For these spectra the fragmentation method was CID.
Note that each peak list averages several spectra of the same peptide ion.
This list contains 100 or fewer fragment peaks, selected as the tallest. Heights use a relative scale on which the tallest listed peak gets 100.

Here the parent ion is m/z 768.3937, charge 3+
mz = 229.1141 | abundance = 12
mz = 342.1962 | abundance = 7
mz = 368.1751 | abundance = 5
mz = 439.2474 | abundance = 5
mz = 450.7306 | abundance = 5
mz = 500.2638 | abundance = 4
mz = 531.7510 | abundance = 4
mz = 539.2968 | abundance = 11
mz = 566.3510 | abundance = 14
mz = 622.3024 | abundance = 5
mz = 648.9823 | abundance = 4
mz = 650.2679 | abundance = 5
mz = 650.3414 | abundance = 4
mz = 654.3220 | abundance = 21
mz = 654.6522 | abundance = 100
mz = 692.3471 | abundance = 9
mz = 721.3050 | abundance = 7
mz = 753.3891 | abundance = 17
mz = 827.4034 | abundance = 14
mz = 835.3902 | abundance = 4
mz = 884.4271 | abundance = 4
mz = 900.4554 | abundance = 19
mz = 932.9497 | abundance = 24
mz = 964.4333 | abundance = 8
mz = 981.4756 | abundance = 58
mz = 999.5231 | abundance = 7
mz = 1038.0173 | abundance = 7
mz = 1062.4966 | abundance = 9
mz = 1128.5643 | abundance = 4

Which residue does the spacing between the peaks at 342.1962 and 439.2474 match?
Here the gap is 97.0512, a match for proline (P) with its residue mass of 97.0528.

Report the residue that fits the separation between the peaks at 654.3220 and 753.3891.
A difference of 99.0671 is observed; it matches valine (V), residue mass 99.0684.

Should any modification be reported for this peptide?
Modifications to report: none.

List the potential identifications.
VELPPNPEDALEVFVDGHAVR
Match probability: 99%

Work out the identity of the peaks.
229.1141 → b2
342.1962 → b3
439.2474 → b4
450.7306 → y8^2
500.2638 → y9^2
539.2968 → y5
650.2679 → int PPNPED
650.3414 → b6
654.3220 → y6
654.6522 → y18^3
692.3471 → y19^3
753.3891 → y7
827.4034 → y15^2
884.4271 → y16^2
900.4554 → y8
932.9497 → y17^2
981.4756 → y18^2
999.5231 → y9
1038.0173 → y19^2
1062.4966 → b10
1128.5643 → y10